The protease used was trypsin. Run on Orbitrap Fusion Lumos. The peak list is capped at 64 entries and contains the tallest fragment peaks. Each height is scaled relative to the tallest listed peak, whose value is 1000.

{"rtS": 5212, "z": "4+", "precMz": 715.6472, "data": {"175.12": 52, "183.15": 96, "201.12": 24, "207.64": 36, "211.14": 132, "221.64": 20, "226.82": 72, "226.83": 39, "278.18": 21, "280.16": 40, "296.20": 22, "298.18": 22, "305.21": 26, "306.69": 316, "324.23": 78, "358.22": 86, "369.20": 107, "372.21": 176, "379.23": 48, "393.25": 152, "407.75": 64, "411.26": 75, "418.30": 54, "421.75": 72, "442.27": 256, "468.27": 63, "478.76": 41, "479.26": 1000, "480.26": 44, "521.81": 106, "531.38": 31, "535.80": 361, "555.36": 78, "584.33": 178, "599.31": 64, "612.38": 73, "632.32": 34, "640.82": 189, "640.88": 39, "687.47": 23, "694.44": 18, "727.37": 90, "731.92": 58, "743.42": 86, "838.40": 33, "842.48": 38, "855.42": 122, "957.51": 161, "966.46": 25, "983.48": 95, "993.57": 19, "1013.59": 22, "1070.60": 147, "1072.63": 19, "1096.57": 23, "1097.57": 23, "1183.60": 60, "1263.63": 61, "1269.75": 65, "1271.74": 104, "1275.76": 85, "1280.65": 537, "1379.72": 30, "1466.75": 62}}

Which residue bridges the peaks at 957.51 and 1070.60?
Observed difference: 113.09. Matching residue: leucine or isoleucine (L/I). Residue mass: 113.08.

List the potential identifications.
[+304.2071]-HIGMVDLPLLSVPSLQQQMVGHR
Assignment confidence: confident

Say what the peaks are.
mz,ion
175.12,y1
183.15,LP-28 internal
201.12,LS internal
211.14,LP internal
221.64,b1(2+)
278.18,b2(2+)
280.16,PSL-18 internal
298.18,PSL internal
305.21,cleaved tag
306.69,b3(2+)
324.23,LPL internal
369.20,y3
372.21,b4(2+)
411.26,PLLS internal
421.75,b5(2+)
442.27,b1
468.27,y4
479.26,b6(2+)
535.80,b7(2+)
555.36,b2
584.33,b8(2+)
599.31,y5
612.38,b3
632.32,y11-17(2+)
727.37,y6
731.92,b11-18(2+)
743.42,b4
838.40,y7-17
842.48,b5
855.42,y7
957.51,b6
966.46,y8-17
983.48,y8
1070.60,b7
1096.57,y9
1097.57,y9 13C
1183.60,y10
1263.63,y11-17
1280.65,y11
1379.72,y12
1466.75,y13

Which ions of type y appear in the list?
y1, y3, y4, y5, y6, y7, y8, y9, y10, y11, y12 and y13.